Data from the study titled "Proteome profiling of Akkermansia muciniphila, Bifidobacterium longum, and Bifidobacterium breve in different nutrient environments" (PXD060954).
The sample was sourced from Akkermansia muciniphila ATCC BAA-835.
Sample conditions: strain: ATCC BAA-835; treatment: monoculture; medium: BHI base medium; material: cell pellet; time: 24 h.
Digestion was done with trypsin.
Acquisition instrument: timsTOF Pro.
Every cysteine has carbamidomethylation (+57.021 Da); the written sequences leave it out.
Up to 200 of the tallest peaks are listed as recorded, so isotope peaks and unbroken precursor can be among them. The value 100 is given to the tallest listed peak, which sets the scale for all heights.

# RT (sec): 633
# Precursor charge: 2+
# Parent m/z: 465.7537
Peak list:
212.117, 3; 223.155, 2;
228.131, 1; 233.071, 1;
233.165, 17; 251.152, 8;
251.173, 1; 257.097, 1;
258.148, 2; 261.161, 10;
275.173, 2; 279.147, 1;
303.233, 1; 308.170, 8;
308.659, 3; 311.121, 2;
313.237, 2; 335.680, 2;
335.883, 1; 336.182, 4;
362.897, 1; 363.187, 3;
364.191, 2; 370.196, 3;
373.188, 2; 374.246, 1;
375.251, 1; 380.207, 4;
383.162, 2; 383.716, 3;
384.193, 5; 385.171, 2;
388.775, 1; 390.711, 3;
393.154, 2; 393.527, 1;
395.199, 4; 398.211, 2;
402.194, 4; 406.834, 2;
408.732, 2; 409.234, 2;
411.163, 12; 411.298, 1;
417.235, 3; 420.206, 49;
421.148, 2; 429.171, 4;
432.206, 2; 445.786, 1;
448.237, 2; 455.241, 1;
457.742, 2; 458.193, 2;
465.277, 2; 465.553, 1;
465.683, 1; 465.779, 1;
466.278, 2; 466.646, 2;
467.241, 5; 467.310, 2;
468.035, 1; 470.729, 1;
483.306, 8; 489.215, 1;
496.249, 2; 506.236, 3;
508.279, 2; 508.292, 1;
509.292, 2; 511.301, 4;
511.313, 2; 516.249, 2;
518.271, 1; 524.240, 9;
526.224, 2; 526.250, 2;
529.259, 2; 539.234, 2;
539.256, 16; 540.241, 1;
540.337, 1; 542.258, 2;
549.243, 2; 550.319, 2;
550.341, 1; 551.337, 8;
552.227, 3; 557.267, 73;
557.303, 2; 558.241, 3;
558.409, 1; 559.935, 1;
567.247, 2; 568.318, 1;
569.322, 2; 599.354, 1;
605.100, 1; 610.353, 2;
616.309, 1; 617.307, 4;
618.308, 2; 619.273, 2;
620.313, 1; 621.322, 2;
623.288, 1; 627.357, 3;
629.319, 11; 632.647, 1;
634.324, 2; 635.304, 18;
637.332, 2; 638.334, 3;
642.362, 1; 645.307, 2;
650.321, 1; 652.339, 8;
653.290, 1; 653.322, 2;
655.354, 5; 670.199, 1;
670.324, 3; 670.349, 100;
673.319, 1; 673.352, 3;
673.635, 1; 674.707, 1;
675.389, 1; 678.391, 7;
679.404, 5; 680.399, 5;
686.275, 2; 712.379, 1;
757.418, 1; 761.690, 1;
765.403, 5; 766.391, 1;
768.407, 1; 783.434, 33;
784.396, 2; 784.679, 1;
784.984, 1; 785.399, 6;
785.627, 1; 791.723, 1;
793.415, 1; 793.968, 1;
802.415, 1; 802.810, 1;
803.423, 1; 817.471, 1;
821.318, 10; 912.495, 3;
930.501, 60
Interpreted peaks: 233.165 a2 | 261.161 b2 | 308.170 int LHG | 335.680 y6++ | 363.187 y3 | 374.246 b3 | 402.194 y4-H2O | 411.163 int HGSE | 420.206 y4 | 483.306 a4 | 511.301 b4 | 539.256 y5-H2O | 557.267 y5 | 568.318 b5 | 627.357 a6 | 652.339 y6-H2O | 653.322 y6-NH3 | 655.354 b6 | 670.349 y6 | 766.391 b7-H2O | 783.434 y7 | 784.396 b7 | 930.501 prec
Possible peptides: {"FLLHGSEK": "99%"}
Modified residues: none
Molecular formula: C43H67N11O12
Mass error: -4.5 ppm
Matched intensity: 59%
Backbone bonds with an ion: 7 of 7
From protein: HEAT repeat domain-containing protein (Amuc_0420, B2UNE6)
Species: Akkermansia muciniphila
Measured neutral mass: 929.493 Da
Order not shown by the fragments: none